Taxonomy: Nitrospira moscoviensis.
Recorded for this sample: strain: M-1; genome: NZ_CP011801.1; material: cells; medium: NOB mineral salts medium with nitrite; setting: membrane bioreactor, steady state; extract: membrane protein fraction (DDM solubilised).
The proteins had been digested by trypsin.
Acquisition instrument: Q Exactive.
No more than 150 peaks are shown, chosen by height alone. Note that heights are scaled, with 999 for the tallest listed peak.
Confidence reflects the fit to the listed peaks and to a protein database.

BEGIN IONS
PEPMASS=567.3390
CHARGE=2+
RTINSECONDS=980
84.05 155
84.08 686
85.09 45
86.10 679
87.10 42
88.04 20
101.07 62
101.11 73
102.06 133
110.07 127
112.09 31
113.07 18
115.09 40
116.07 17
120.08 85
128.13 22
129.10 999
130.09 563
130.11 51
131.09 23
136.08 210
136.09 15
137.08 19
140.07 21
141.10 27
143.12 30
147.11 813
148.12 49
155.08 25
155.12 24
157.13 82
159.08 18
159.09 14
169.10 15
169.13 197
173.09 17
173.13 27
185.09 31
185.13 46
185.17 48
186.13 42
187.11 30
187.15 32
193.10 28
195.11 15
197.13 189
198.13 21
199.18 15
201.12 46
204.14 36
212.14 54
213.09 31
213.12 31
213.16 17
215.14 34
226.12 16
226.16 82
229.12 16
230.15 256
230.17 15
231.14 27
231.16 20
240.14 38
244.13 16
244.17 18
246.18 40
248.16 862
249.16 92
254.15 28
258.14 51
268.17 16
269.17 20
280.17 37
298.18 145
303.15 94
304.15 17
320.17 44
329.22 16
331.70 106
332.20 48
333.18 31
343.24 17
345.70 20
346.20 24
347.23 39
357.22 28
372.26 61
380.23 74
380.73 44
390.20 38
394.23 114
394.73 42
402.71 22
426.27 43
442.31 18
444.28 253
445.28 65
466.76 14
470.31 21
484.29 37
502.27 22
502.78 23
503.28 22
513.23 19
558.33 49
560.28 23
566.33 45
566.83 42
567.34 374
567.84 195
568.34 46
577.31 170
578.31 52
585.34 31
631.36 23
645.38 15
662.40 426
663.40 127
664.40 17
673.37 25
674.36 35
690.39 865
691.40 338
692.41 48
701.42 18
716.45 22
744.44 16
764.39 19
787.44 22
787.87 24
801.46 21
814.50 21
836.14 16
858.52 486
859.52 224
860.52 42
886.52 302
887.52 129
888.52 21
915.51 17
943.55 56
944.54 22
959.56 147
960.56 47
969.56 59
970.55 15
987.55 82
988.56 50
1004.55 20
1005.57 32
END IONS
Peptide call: YRISGIPVTK
Est. probability: 99%
PTMs: none | Theoretical neutral mass: 1132.6604 Da | Precursor error: +2.6 ppm | Share of listed intensity explained: 78% | Bond coverage: 7 of 9 | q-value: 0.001
Peak identities: imm(K-NH3) (84.08); imm(K-NH3)+i (85.09); imm(L/I) (86.10); imm(L/I)+i (87.10); imm(K) (101.11); imm(R-NH3) (112.09); y1-H2O (129.10); y1-NH3 (130.09); y1-H2O+i (130.11); y1-NH3+i (131.09); imm(Y) (136.08); imm(Y)+i (137.08); y1 (147.11); y1+i (148.12); PV-CO internal (169.13); IS-CO internal (173.13); PV internal (197.13); PV internal+i (198.13); IS internal (201.12); y2-H2O (230.15); y2-NH3 (231.14); y2-H2O+i (231.16); ISG-H2O internal (240.14); y2 (248.16); y2+i (249.16); ISG internal (258.14); GIP internal (268.17); PVT-H2O internal (280.17); PVT internal (298.18); b2-NH3 (303.15); b2-NH3+i (304.15); b2 (320.17); y3-H2O (329.22); b6²⁺ (345.70); y3 (347.23); RIS internal (357.22); b7²⁺ (394.23); b7²⁺+i (394.73); y4-H2O (426.27); y4 (444.28); y4+i (445.28); b4-H2O (502.27); b5-NH3 (560.28); precursor²⁺ (567.34); precursor²⁺+i (567.84); precursor²⁺+2i (568.34); b5 (577.31); b5+i (578.31); a6 (662.40); a6+i (663.40); a6+2i (664.40); b6-NH3 (673.37); b6 (690.39); b6+i (691.40); b6+2i (692.41); y7 (701.42); y8 (814.50); a8 (858.52); a8+i (859.52); a8+2i (860.52); b8 (886.52); b8+i (887.52); b8+2i (888.52); b9-H2O (969.56); b9-H2O+i (970.55)
Probably mixed in: VLRDFIGGEK/2 at m/z 567.32, with b2 (213.16); y3 (333.18); y4 (390.20); b4 (484.29); y5 (503.28); b5 (631.36); b6 (744.44); b7 (801.46)